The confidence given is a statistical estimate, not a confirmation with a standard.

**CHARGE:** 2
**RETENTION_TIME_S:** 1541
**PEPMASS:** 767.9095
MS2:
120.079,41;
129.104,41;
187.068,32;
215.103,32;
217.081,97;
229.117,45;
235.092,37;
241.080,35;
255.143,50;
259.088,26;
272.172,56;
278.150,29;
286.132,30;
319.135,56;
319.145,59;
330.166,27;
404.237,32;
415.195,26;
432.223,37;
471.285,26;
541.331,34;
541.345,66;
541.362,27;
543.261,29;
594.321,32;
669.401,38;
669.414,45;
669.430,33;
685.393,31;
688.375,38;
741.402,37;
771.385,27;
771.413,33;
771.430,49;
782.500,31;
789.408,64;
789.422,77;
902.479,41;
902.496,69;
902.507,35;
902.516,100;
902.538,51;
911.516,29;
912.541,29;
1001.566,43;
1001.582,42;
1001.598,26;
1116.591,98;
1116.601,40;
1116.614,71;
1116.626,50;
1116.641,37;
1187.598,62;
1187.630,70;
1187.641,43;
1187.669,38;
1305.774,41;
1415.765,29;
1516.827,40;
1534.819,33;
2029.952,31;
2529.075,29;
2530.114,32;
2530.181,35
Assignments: 235.09: y2 +DT, 432.22: b4, 688.38: b7 +KGA, 789.42: b8 +T, 902.51: b9 +I, 1001.58: b10 +V, 1116.60: b11 +D, 1187.64: b12 +A, 594.32: b12++, 217.08: y2-H2O, 330.17: y3-H2O, 415.20: b4-NH3, 771.41: b8-H2O, 120.08: imm(F)
Best hit: FGNIKGATIVDALDT, 99%
PTMs: none; Source protein: Mannosyl-oligosaccharide 1,2-alpha-mannosidase IA (MAN1A1, P33908); Location: 233-247; Organism: Homo sapiens

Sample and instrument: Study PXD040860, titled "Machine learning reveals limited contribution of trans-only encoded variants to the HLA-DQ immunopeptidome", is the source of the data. The sample is from Homo sapiens. The sample: run type: fraction series; strain: IHW09090; material: HLA-homozygous B lymphoblastoid cells; medium: RPMI with 15% fetal bovine serum and sodium pyruvate; extract: HLA-DQ-bound peptides (SPVL3 antibody affinity eluate); fraction: RP-HPLC fraction 23. The peptides under study were measured in the absence of a protease digestion step. Tandem mass spectra were obtained on TripleTOF 5600.